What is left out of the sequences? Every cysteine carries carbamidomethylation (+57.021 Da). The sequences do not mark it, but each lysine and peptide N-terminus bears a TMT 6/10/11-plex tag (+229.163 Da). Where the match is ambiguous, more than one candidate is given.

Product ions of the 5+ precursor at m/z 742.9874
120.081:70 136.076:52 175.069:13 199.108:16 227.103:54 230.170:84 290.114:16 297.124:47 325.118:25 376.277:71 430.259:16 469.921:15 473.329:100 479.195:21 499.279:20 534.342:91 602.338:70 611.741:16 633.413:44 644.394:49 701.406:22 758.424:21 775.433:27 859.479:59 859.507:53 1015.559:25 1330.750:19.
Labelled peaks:
376.28 → y1 +K
534.34 → y3 +GT
633.41 → y4 +V
859.51 → y6 +PE
430.26 → y6(2+)
602.34 → b4
701.41 → b5 +V
758.42 → b6 +G
859.48 → b7 +T
1015.56 → b9 +VG
199.11 → int(PE-CO)
227.10 → int(PE)
120.08 → immonium F
136.08 → immonium Y
230.17 → cleaved tag
Match: VEGSVGTVGISNFAQEALGDVVYCGLPEVGTK
Confidence: 0.90
Modified residues: only the fixed ones; Monoisotopic mass: 3709.9279 Da; Precursor error: -7.3 ppm; Bonds covered: 9 of 31; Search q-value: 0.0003; Observed mass: 3709.901 Da; Order not fixed by the main ion series: V1-S4, V8-G9, I10-L26, P27-E28, G30-T31

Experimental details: Species: Danio rerio. Experimental condition: material: liver; time: 21 days exposure. Proteolysis was carried out with trypsin. MS used: Q Exactive.